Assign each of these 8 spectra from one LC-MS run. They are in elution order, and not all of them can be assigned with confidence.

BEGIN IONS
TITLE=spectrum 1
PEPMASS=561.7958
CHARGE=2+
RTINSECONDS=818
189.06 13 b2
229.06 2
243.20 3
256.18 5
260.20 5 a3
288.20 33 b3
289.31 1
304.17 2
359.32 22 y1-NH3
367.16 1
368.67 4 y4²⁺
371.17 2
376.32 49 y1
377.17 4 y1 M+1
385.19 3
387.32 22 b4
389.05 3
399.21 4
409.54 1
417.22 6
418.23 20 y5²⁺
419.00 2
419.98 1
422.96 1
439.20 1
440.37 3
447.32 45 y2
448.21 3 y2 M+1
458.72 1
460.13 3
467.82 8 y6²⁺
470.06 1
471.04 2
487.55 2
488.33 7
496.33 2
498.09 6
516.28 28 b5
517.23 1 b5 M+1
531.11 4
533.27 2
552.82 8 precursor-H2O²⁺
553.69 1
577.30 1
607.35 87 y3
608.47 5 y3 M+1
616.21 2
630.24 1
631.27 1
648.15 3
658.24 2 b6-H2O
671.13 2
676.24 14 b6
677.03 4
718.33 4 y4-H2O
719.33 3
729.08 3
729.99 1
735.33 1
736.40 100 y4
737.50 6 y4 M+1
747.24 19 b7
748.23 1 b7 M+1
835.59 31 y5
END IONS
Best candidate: MGVVEC[Carbamidomethyl]AK[TMT6plex]
ID confidence: very high, 99%

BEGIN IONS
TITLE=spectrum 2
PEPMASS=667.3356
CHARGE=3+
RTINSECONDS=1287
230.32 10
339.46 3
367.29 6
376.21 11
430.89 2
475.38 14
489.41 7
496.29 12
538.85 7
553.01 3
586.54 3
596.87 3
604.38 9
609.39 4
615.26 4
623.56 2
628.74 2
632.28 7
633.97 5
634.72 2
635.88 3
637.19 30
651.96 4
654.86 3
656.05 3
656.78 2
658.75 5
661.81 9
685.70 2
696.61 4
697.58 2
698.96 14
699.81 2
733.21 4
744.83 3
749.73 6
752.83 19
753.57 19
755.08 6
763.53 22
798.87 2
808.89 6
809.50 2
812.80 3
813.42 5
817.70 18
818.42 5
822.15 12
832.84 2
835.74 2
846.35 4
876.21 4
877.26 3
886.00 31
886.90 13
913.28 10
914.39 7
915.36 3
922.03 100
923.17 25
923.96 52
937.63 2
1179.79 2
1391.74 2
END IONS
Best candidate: no confident match

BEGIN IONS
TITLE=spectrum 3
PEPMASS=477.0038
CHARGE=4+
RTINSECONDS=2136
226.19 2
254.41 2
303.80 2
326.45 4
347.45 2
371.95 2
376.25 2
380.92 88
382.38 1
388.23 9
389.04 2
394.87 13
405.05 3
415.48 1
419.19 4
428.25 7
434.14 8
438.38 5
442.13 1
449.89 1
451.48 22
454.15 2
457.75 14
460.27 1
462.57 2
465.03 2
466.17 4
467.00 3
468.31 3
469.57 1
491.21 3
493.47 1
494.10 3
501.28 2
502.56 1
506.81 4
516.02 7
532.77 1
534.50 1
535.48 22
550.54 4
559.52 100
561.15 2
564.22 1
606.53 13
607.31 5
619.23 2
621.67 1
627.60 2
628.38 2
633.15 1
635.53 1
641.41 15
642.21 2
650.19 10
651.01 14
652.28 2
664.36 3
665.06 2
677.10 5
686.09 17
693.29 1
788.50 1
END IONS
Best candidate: unknown

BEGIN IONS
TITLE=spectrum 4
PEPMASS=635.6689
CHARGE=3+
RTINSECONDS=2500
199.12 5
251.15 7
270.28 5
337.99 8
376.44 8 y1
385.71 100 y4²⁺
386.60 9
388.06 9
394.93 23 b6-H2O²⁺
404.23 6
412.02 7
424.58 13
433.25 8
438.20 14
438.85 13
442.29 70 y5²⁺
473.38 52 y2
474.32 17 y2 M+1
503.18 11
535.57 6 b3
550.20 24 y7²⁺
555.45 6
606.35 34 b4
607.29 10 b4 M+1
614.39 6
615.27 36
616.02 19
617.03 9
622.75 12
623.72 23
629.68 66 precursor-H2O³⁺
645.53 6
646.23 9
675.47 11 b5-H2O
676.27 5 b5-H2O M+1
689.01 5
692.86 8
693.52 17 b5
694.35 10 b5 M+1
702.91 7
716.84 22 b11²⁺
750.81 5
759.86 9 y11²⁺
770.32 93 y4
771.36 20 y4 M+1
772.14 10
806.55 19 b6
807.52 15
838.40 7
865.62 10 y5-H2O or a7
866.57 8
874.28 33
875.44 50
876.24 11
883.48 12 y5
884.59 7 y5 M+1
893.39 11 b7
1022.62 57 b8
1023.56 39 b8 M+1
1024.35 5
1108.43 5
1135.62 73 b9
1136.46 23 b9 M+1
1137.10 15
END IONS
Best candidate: [TMT6plex]-GTFASLSELHC[Carbamidomethyl]D[Dehydrated]K[TMT6plex]
ID confidence: high, 90%

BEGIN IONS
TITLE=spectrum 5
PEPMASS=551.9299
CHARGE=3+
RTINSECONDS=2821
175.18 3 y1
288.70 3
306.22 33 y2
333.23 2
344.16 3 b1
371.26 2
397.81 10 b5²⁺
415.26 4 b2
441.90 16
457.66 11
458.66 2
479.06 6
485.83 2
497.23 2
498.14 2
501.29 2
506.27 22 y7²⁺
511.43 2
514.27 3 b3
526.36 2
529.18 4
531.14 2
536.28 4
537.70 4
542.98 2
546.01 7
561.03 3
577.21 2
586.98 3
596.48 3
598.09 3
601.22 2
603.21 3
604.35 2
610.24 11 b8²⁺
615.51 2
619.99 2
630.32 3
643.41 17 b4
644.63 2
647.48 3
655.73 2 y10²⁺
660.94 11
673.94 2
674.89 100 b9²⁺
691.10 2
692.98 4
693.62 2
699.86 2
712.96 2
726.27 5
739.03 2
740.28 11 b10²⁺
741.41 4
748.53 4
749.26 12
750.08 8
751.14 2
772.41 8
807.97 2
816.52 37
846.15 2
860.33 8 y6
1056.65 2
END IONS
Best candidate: [TMT6plex]-NAVEEYVYEMR with a sodium ion in place of a proton (+21.982 Da); the site is not settled
ID confidence: high, 90%

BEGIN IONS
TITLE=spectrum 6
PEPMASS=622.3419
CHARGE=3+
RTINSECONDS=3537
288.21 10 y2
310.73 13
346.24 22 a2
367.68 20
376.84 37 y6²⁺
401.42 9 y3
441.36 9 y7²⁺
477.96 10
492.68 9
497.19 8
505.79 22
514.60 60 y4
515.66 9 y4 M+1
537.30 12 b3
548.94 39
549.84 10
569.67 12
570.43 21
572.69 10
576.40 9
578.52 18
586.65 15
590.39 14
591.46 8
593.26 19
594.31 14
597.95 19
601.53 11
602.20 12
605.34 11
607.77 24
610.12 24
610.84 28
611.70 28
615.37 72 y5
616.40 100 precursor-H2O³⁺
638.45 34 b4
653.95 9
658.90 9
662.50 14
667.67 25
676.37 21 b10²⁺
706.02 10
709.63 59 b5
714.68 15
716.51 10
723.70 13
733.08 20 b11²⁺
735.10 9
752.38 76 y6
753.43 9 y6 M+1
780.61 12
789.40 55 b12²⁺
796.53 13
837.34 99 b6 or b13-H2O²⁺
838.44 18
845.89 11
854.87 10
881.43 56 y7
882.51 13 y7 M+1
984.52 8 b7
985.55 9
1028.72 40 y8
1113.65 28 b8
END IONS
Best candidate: [TMT6plex]-GSYTAQFEHTILLR
ID confidence: very high, 99%

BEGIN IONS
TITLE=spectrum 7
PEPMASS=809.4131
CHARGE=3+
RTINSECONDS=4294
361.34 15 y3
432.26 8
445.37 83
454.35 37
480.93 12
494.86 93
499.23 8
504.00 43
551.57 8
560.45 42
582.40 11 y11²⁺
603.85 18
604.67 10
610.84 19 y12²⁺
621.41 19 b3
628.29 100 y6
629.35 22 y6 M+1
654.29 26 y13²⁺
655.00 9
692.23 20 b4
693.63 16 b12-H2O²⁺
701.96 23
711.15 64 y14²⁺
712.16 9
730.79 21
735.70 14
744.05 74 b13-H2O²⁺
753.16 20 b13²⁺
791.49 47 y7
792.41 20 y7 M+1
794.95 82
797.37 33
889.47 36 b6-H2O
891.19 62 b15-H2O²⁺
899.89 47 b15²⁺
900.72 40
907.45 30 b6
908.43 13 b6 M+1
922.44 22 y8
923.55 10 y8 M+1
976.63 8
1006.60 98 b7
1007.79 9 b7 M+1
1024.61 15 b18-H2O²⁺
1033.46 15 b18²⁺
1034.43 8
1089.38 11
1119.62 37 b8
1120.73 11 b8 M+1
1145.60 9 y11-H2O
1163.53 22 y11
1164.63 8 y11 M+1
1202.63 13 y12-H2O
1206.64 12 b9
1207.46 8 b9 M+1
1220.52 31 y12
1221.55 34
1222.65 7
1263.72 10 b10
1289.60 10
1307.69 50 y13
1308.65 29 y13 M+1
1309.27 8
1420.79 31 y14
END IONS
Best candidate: [TMT6plex]-DLYANTVLSGGT[Dehydrated]TMYPGIADR
ID confidence: low, 40%
Alternative assignments: [TMT6plex]-DLYANTVLSGGTT[Dehydrated]MYPGIADR (very low, 25%); [TMT6plex]-DLYANTVLSGGTT[Dehydrated]MYPGLADR (very low, 25%)

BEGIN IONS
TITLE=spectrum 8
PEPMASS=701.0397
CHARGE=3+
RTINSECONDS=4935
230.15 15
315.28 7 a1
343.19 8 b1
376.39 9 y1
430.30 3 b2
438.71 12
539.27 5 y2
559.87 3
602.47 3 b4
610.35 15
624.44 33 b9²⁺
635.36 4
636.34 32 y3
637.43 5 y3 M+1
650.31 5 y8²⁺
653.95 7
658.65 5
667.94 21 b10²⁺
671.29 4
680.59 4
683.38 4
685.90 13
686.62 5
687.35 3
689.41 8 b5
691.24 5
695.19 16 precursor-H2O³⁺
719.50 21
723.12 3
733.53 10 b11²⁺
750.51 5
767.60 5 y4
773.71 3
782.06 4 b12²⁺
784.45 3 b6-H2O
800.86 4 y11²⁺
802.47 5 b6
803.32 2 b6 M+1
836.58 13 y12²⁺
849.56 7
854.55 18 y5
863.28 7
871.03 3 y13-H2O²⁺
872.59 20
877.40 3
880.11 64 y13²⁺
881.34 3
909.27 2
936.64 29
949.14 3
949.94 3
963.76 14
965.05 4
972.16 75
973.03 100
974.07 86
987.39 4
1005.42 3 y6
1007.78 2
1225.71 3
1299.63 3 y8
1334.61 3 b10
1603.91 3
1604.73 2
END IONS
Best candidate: [TMT6plex]-ISATSIFFESMPYK[TMT6plex] with a sodium ion in place of a proton (+21.982 Da); the site is not settled
ID confidence: high, 90%

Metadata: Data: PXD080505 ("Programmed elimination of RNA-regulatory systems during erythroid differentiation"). The study's record names Homo sapiens and Mus musculus. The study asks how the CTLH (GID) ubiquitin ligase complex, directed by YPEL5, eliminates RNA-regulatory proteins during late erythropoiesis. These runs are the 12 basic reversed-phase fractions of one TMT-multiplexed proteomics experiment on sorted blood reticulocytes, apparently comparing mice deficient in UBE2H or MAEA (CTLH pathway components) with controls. Sample details: material: sorted blood reticulocytes; method: TMT multiplexed, SPS-MS3 with FAIMS; fraction: BPRP fraction 08. Protein digestion was performed with trypsin. Peptide fragmentation: CID. Fragments were measured at unit resolution, so match them within 0.5 m/z.